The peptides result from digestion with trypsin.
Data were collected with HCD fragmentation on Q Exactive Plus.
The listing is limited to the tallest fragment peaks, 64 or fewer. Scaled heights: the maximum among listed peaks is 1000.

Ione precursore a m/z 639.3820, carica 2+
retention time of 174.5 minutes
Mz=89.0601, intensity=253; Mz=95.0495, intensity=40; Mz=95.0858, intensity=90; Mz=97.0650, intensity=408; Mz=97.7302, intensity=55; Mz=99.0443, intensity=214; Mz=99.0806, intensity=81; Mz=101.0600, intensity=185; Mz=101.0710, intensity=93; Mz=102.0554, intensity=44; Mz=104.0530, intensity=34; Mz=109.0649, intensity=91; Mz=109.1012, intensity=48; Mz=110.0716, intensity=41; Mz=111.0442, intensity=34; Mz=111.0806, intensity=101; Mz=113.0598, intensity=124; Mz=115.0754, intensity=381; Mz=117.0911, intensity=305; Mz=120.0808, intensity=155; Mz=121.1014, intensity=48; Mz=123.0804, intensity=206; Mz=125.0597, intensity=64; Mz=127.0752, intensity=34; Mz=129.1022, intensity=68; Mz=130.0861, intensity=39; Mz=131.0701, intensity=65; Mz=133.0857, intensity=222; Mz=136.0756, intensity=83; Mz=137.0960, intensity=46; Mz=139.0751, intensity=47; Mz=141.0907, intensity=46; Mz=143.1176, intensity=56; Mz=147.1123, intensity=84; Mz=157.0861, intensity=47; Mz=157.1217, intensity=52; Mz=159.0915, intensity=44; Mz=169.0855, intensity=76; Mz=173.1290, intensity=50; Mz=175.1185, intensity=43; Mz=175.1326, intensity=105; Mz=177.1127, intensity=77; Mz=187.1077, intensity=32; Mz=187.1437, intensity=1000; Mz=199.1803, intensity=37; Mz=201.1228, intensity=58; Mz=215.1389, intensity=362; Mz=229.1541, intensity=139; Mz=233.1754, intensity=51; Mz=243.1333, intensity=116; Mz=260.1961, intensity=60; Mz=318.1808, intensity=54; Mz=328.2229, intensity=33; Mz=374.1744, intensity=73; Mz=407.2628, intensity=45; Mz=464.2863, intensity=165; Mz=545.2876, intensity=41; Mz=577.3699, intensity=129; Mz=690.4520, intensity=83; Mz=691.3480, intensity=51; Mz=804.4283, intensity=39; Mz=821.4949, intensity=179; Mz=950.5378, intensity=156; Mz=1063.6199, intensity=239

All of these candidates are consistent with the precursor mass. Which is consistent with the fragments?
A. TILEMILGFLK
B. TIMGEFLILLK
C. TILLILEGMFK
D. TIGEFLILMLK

Answer: A

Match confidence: 99%
Explained peaks:
y1 +K 147.1123
y2 +L 260.1961
y3 +F 407.2628
y4 +G 464.2863
y5 +L 577.3699
y6 +I 690.4520
y7 +M 821.4949
y8 +E 950.5378
y9 +L 1063.6199
b2 +TI 215.1389
b3 +L 328.2229
y1-H2O 129.1022
y1-NH3 130.0861
a2 187.1437
internal LGF 318.1808
internal LEM 374.1744
imm. E 102.0554
imm. M 104.0530
imm. F 120.0808